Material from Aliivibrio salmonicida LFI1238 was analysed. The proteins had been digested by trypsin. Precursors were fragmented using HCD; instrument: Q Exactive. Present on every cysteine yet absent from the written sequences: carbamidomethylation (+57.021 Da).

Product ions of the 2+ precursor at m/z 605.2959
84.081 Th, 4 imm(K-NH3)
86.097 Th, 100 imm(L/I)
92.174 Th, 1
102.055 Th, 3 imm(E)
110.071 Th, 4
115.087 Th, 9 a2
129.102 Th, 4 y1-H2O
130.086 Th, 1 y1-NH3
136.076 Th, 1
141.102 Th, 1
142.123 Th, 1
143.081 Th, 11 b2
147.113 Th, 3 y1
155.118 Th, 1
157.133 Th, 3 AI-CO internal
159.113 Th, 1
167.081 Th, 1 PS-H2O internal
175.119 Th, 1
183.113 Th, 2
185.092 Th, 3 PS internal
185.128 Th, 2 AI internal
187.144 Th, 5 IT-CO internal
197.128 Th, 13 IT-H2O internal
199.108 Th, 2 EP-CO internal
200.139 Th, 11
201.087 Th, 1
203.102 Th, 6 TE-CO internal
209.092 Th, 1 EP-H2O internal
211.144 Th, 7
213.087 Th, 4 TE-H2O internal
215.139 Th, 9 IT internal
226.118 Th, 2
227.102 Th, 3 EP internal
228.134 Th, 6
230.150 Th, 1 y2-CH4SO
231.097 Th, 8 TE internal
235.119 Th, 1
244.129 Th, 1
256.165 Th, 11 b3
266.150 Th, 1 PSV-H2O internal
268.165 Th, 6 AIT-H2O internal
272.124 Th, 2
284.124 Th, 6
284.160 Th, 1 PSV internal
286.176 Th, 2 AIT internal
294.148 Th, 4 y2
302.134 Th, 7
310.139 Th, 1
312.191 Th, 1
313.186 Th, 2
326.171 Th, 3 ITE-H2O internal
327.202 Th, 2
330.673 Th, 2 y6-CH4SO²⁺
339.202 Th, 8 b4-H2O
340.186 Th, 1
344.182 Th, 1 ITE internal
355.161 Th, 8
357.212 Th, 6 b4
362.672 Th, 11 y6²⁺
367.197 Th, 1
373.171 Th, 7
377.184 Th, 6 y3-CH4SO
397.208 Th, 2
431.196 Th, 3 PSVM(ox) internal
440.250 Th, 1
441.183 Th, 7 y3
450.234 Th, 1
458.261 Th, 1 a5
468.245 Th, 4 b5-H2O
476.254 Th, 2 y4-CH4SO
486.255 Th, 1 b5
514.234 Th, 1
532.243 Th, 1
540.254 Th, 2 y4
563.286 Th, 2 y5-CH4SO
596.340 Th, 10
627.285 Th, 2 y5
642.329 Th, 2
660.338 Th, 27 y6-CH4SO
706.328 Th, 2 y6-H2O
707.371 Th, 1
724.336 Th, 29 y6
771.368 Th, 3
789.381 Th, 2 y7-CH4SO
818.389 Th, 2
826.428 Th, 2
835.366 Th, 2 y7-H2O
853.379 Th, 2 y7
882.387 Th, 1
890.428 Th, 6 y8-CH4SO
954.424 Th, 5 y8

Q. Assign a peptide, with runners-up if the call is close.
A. {"AAITEPSVM(ox)M(ox)K": 0.99}

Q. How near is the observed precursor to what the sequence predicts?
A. The m/z calculates to 605.2963, so the error is -0.7 ppm.

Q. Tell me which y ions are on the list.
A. y1, y2, y3, y4, y5, y6, y7 and y8.